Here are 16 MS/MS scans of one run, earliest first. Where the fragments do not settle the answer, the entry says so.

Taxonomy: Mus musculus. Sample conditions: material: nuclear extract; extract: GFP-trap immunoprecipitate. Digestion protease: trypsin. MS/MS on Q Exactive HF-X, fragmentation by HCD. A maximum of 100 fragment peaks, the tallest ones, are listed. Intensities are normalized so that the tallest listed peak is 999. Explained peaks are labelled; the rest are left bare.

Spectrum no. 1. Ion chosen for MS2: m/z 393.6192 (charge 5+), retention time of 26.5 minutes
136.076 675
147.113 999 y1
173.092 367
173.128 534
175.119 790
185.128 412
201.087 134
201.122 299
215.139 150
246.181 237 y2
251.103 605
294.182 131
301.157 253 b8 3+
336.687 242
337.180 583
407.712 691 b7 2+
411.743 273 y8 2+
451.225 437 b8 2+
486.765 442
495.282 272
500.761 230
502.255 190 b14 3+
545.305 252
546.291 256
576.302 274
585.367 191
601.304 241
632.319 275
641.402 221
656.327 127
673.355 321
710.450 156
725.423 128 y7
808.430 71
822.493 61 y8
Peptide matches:
  RAVSREDSQIPGAHLTVK	probable, 90%
Mods: none; Monoisotopic mass: 1963.0599 Da; Residues the ladder does not order: R1-D7, Q9-I10, G12-H14, L15-T16

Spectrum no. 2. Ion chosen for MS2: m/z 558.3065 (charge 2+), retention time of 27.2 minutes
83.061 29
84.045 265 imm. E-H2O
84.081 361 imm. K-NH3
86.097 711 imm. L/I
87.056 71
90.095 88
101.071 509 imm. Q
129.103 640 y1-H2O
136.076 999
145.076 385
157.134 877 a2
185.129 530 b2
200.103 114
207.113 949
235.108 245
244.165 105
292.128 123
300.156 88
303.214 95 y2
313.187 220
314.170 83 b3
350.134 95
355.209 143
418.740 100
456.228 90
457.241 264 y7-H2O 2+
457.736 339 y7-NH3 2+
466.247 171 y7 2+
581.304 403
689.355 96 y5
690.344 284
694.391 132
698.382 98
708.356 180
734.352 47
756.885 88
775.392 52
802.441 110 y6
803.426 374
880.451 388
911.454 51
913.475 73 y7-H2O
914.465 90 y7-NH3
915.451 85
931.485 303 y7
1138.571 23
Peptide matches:
  ALELEQERK	uncertain, 55%

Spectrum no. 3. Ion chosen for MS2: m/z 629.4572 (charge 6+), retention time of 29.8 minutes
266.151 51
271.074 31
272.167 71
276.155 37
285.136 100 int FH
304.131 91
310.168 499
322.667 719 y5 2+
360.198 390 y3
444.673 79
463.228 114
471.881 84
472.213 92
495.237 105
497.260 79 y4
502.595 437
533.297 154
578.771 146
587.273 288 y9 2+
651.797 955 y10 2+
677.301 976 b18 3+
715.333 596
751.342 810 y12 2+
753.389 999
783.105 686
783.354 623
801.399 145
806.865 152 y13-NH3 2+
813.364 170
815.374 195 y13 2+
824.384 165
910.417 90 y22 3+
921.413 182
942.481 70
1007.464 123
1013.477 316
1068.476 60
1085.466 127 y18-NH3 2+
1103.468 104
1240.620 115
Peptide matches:
  SSDERPVSGQDRDRDSQNLQAQEEERDFHNAR	probable, 90%
Mods: none; Monoisotopic mass: 3770.6977 Da; Residues the ladder does not order: S1-Q10, D11-N18, A21-Q22, E24-D27, N30-R32

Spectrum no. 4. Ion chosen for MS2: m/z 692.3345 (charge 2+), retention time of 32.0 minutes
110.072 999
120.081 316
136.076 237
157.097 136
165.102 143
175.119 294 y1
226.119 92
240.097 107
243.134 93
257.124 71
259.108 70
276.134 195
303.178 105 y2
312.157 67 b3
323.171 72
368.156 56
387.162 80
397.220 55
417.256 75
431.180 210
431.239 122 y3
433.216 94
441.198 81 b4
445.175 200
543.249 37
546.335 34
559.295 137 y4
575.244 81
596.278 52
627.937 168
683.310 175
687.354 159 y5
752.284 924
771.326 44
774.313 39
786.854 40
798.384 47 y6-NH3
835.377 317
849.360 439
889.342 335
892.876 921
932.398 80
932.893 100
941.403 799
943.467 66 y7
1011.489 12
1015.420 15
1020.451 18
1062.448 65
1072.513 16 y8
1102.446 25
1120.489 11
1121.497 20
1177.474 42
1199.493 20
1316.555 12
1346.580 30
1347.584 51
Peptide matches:
  [-17.0265]-QSLEQQQQQQR	probable, 90%
Mods: cyclisation to pyroglutamate on the N-terminus; Monoisotopic mass: 1382.6539 Da; Residues the ladder does not order: Q1-L3

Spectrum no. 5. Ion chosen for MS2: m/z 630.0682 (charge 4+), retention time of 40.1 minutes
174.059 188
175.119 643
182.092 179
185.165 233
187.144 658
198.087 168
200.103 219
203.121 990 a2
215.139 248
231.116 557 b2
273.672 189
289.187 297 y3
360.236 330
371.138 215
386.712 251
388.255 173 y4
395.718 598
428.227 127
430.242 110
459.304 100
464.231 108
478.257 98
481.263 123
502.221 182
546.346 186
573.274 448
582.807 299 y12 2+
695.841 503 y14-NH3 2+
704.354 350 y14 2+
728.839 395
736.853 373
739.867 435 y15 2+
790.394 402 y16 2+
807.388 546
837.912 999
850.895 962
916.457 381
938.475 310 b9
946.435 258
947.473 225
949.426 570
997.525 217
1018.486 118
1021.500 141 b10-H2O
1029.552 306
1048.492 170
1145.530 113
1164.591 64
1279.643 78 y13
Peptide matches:
  VMVTHGVDVTAQDSSGHSALHVAAK	probable, 90%
Mods: none; Monoisotopic mass: 2516.2442 Da; Residues the ladder does not order: V1-M2, V3-V9, S14-H21, A23-K25

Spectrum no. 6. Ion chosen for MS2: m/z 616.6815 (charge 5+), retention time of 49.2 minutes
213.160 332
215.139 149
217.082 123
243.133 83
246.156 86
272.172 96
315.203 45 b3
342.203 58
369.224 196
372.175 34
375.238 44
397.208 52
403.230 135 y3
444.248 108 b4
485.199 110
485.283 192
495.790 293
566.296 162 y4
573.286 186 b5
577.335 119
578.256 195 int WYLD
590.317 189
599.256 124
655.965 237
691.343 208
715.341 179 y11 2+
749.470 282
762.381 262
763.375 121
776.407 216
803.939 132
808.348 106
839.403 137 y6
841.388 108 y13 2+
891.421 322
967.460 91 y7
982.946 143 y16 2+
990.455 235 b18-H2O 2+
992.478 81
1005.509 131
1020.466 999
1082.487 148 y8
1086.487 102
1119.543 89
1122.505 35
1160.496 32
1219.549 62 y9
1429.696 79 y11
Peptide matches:
  KVSEEQGQDNPADHDPIHDQSWYLDR	probable, 90%
Mods: none; Monoisotopic mass: 3078.3704 Da; Residues the ladder does not order: K1-S3, Q6-N10, P11-D13, H14-D15, P16-I17, S21-W22, L24-R26

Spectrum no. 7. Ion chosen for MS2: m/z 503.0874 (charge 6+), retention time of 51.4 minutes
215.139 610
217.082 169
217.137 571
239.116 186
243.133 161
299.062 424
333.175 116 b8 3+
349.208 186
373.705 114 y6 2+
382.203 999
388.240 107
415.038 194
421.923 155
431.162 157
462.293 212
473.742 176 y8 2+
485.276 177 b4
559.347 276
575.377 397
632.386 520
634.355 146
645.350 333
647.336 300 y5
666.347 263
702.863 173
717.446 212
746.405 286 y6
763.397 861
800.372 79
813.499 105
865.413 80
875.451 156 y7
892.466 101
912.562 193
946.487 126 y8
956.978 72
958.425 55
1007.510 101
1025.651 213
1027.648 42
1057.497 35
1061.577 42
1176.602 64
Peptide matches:
  KVQEFEHVNGRWSMPELAEVEENKK	probable, 90%
Mods: none; Monoisotopic mass: 3012.4764 Da; Residues the ladder does not order: K1-E4, F5-V8, N9-L17, E21-K25

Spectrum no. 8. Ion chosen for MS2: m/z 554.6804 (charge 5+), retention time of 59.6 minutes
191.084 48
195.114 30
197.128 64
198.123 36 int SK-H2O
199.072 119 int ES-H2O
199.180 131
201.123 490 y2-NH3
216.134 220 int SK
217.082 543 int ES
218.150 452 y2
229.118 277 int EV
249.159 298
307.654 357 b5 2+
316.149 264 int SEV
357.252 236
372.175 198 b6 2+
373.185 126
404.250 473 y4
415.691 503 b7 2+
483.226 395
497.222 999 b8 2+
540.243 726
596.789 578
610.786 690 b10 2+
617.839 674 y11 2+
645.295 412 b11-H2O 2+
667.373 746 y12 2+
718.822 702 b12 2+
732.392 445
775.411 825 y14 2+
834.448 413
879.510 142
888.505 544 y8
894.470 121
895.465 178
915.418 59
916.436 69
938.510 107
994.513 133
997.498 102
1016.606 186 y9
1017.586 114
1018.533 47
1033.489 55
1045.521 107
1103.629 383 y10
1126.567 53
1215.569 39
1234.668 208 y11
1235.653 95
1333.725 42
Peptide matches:
  RGREDESYNISEVMSKEEILSVAK	secure, 99%
Mods: none; Monoisotopic mass: 2768.3651 Da; Residues the ladder does not order: R1-D5, N9-I10, S11-E12, E17-L20, S21-V22, A23-K24

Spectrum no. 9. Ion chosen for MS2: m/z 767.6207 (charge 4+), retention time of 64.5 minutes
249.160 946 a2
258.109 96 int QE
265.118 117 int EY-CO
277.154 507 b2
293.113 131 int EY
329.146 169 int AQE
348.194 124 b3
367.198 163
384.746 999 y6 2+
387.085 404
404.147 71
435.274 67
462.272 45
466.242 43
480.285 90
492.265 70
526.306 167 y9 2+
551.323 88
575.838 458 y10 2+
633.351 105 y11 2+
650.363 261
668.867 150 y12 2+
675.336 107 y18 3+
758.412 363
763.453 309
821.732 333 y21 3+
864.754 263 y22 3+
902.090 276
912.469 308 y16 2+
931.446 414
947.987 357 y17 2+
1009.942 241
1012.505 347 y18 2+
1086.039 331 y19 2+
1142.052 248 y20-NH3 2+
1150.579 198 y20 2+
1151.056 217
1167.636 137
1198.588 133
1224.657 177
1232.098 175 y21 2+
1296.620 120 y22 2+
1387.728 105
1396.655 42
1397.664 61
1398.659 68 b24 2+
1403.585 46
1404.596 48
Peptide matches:
  LYAQEYEFEADEDKADVPADIRLNPR	secure, 99%
Mods: none; Monoisotopic mass: 3066.4571 Da; Residues the ladder does not order: L1-Y2, D11-K14, P18-D20, I21-N24, P25-R26

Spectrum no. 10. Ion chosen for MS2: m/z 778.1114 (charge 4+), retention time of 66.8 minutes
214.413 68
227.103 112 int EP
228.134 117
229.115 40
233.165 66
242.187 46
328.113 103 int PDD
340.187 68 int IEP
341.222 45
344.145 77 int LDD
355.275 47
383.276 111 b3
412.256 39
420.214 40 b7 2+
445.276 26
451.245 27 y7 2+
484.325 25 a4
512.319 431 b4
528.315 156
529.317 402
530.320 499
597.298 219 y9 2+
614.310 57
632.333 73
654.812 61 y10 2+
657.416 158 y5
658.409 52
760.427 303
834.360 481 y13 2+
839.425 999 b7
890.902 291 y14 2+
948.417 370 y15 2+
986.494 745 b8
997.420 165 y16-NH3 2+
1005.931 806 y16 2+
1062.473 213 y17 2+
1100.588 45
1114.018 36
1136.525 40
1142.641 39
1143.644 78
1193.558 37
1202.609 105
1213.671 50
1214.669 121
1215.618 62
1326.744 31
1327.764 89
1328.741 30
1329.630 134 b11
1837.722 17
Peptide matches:
  RIIEPDDFLDDLDDEDYEEDTPKRR	secure, 99%
Mods: none; Monoisotopic mass: 3108.4160 Da; Residues the ladder does not order: R1-I3, P5-D7, D13-E15, Y17-E18, E19-D20, T21-R25

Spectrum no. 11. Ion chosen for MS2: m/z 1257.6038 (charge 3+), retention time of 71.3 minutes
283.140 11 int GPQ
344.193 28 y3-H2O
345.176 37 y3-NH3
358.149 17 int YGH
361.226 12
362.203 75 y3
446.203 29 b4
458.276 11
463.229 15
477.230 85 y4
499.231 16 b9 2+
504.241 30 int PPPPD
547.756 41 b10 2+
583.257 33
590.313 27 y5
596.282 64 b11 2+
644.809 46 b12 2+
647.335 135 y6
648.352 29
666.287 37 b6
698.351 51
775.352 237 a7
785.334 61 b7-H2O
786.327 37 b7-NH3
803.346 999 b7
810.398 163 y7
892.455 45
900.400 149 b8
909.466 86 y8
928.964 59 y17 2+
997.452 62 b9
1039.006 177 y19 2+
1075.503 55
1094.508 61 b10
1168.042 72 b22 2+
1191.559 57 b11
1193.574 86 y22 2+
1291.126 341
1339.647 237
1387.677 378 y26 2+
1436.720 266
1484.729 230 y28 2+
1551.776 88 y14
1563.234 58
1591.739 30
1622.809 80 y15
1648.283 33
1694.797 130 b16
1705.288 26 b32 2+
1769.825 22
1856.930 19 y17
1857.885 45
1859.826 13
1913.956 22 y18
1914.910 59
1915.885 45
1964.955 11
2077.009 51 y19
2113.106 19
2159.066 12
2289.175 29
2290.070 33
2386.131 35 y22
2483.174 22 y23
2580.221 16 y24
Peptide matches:
  YGPQYGHPPPPPPPPDYGPHADSPVLMVYGLDQSK	secure, 99%
Mods: none; Monoisotopic mass: 3769.7875 Da; Residues the ladder does not order: Y1-Q4, Y5-G6, P14-D16, P19-H20, S23-M27, Q33-K35

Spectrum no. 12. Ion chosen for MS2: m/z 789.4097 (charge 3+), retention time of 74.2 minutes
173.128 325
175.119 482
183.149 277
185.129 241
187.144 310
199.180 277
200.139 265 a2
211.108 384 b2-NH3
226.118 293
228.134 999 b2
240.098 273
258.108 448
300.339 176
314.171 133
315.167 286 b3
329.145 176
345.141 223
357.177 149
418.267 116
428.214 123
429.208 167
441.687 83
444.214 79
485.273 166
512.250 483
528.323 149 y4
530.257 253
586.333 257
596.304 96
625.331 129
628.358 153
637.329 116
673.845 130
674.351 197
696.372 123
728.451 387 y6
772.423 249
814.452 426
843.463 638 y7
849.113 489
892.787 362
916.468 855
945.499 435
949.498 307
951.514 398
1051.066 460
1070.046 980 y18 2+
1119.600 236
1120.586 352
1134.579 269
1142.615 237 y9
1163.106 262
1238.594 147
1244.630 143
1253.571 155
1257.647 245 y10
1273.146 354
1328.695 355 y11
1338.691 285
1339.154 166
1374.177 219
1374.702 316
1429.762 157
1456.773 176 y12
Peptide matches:
  VQSYFDGIKADWLDSIRPQK	probable, 90%
Mods: none; Monoisotopic mass: 2365.2066 Da; Residues the ladder does not order: V1-Q2, Y4-I8, W12-L13, S15-I16, R17-K20

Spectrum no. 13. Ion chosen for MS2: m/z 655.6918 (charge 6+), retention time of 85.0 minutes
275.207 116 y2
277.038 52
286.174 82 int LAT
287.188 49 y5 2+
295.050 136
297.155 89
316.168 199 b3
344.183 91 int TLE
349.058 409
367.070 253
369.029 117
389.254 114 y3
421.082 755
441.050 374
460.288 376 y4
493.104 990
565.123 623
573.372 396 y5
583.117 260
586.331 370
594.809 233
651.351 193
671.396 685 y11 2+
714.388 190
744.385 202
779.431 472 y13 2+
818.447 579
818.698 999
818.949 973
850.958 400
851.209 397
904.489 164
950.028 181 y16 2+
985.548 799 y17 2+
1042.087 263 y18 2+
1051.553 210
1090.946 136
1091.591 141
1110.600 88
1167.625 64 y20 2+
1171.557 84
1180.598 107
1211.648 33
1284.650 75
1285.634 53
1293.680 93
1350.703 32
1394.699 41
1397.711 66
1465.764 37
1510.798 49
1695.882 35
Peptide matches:
  MLATLEPEQRAEIINHLADLLTDQREEILLANKK	probable, 90%
Mods: none; Monoisotopic mass: 3928.1092 Da; Residues the ladder does not order: M1-A3, T4-I14, N15-H16, D19-L21, T22-D23, Q24-L29

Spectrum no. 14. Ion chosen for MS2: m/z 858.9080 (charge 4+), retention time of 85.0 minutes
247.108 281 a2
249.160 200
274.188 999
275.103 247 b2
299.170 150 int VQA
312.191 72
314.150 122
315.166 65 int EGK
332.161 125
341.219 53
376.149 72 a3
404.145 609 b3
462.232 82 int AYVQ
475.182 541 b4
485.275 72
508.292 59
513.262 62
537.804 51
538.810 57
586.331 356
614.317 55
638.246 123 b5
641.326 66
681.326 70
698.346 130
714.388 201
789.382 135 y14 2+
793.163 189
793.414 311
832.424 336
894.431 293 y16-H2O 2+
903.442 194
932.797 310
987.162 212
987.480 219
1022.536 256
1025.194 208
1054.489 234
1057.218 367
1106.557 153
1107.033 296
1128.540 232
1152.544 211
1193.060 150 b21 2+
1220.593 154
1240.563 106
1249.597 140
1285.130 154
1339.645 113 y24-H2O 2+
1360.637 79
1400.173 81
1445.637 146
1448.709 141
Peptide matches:
  [-17.0265]-QYEAYVQALEGKYTDLNSNDVTGLRESEEK	uncertain, 60%

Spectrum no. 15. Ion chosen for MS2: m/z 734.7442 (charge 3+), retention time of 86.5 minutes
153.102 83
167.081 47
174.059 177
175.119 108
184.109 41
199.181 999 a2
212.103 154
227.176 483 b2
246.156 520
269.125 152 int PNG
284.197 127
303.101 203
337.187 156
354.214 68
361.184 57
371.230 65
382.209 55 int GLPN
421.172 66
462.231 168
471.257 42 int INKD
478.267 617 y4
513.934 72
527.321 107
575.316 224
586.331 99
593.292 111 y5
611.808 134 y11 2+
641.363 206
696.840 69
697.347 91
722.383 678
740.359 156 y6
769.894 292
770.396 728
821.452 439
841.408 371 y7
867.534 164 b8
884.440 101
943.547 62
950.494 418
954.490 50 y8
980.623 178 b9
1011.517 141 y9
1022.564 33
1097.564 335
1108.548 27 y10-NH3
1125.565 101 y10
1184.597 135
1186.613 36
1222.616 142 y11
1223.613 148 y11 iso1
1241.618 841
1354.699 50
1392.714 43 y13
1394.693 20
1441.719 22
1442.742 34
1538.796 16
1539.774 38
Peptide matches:
  ILINKDIGLPNGLTFDPFSK	secure, 99%
Mods: none; Monoisotopic mass: 2201.2096 Da; Residues the ladder does not order: I3-I7, P17-K20
Looks chimeric with: LLGSFEVFITDAR (2+), giving 175.12 y1, 246.16 y2, 284.20 b3, 361.18 y3, 371.23 b4, 462.23 y4, 575.32 y5, 722.38 y6, 821.45 y7, 950.49 y8, 1097.56 y9, 1184.60 y10, 1241.62 y11, 1354.70 y12

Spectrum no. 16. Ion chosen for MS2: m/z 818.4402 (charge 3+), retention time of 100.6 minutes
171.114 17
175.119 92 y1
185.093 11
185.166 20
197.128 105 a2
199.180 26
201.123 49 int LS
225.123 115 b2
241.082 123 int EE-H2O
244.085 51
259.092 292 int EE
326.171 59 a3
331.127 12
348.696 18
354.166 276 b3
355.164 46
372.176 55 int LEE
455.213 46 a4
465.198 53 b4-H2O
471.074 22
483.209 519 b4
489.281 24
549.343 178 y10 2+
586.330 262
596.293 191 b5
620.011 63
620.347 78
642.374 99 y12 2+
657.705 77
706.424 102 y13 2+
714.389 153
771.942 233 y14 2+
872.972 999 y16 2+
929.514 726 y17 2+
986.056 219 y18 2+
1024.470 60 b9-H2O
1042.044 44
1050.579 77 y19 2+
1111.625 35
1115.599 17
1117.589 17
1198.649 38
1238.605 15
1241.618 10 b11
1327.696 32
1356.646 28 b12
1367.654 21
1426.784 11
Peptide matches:
  [-17.0265]-QLEELLSDMKADVTRLPATIAR	secure, 99%
Mods: cyclisation to pyroglutamate on the N-terminus; Monoisotopic mass: 2452.2996 Da; Residues the ladder does not order: Q1-L2, S7-D8, V13-A21